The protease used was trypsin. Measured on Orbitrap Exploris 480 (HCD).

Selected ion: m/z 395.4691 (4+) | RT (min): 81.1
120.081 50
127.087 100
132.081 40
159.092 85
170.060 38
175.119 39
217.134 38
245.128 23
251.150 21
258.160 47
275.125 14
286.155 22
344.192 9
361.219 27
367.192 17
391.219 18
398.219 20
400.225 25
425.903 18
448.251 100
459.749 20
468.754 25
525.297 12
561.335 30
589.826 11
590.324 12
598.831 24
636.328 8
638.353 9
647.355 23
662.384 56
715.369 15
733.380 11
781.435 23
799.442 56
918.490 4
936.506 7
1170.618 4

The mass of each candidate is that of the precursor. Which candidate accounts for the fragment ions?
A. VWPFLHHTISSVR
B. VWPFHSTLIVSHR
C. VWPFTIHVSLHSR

Candidate A, VWPFLHHTISSVR. Matched ions (b and y): 13 for A, 5 for B and 5 for C.

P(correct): 99%
What each peak is: {"y4": 448.251, "Imm-W": 159.092, "y7": 799.442, "y6": 662.384, "Imm-F": 120.081, "a2": 258.160, "y1": 175.119, "internal-PF-CO": 217.134, "y5": 561.335, "y3": 361.219, "y8²⁺": 468.754, "y7²⁺": 400.225, "y10²⁺": 598.831, "y11²⁺": 647.355, "internal-PF": 245.128, "y7-H2O": 781.435, "b2": 286.155, "internal-LH": 251.150, "y8-H2O²⁺": 459.749, "internal-FLH": 398.219, "internal-HH": 275.125, "y9²⁺": 525.297, "y10-H2O²⁺ M+1": 590.324, "y10-H2O²⁺": 589.826, "internal-PFLHHT": 733.380, "y11-H2O²⁺": 638.353, "y3-NH3": 344.192, "y8": 936.506, "y8-H2O": 918.490}